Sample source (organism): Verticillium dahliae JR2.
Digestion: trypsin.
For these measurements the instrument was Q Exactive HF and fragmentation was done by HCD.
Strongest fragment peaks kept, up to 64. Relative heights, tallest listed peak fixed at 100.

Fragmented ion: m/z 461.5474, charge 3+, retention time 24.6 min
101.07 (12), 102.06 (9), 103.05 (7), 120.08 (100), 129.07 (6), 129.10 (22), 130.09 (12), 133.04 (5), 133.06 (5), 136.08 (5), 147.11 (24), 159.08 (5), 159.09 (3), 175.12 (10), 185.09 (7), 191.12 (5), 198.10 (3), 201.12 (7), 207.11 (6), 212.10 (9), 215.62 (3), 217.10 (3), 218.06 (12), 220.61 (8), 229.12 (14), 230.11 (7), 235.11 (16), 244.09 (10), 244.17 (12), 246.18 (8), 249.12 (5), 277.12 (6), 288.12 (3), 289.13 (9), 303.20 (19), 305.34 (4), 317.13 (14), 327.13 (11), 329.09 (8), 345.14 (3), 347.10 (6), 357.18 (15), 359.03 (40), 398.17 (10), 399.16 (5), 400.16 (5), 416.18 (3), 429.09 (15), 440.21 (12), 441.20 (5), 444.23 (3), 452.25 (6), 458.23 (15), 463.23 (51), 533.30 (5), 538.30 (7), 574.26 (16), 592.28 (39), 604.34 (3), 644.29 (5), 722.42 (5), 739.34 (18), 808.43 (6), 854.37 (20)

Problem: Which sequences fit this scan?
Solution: IDQTADFEC[+57.0215]GVK
Estimated confidence: 0.99

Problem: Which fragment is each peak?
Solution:
120.08: imm F
463.23: y4
592.28: y5
147.11: y1
129.10: y1-H2O
854.37: y7
303.20: y3
739.34: y6
574.26: y5-H2O
357.18: b3
458.23: b4
317.13: C[+57.0215]GV internal
229.12: b2
130.09: y1-NH3
101.07: imm Q
218.06: C[+57.0215]G internal
440.21: b4-H2O
327.13: DQT-H2O internal
244.09: DQ internal
102.06: imm E
212.10: QT-H2O internal
246.18: y2
329.09: EC[+57.0215]G-H2O internal
201.12: a2
230.11: QT internal
277.12: FE internal
347.10: EC[+57.0215]G internal
249.12: FE-CO internal
133.04: imm C(cam)
644.29: b6
345.14: DQT internal
416.18: DQTA internal
288.12: TAD internal

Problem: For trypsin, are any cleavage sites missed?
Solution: None present.

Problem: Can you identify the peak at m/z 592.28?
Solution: The signal at m/z 592.28 corresponds to y5, namely the last 5 residues (ECGVK), charge 1+.